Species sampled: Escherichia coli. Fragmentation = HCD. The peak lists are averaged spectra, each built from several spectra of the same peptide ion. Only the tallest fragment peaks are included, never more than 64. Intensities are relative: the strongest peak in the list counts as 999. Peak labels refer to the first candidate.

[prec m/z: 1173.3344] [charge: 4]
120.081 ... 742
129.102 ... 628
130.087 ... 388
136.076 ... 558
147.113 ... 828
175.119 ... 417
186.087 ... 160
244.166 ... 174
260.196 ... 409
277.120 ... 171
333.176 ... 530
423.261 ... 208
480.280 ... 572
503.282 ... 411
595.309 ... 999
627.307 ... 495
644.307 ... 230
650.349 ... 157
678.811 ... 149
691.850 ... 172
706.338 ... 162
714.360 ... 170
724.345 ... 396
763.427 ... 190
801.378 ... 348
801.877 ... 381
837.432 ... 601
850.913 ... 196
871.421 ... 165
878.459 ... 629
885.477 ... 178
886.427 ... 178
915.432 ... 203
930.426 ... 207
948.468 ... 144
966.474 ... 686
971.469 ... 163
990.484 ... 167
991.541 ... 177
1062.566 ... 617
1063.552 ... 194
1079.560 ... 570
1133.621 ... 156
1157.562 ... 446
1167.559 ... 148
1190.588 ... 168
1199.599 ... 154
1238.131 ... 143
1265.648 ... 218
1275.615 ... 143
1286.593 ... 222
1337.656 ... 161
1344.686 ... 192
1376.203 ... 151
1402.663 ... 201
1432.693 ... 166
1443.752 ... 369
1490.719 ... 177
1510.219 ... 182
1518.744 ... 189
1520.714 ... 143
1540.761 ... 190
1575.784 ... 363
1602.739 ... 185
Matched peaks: 147.113 y1 +K, 260.196 y2 +I, 423.261 y3 +Y, 480.280 y4 +G, 595.309 y5 +N(+0.98), 724.345 y6 +E, 837.432 y7 +L, 966.474 y8 +E, 1079.560 y9 +L, 1540.761 y13, 930.426 b8, 1157.562 b10 +NI, 1286.593 b11 +E, 801.378 b14(2+) +SLD, 850.913 b15(2+) +V, 886.427 b16(2+) +A, 971.469 b18(2+) +GL, 1575.784 b30(2+), 129.102 y1-H2O, 130.087 y1-NH3, 706.338 y6-H2O, 948.468 y8-H2O, 1190.588 y10-NH3, 678.811 b12-NH3(2+), 1510.219 b29-H2O(2+), 186.087 internal GQ, 277.120 internal FE, 120.081 imm(F), 136.076 imm(Y), 801.877 b14(2+) M+1
Ranking:
#1 LRDTQNSDNIESLDVAGLFVAIGHSPN(+0.98)TAIFEGQLELEN(+0.98)GYIK: strong, 90%
Theoretical neutral mass: 4689.3086 Da
Matched intensity: 58%
Organism: Escherichia coli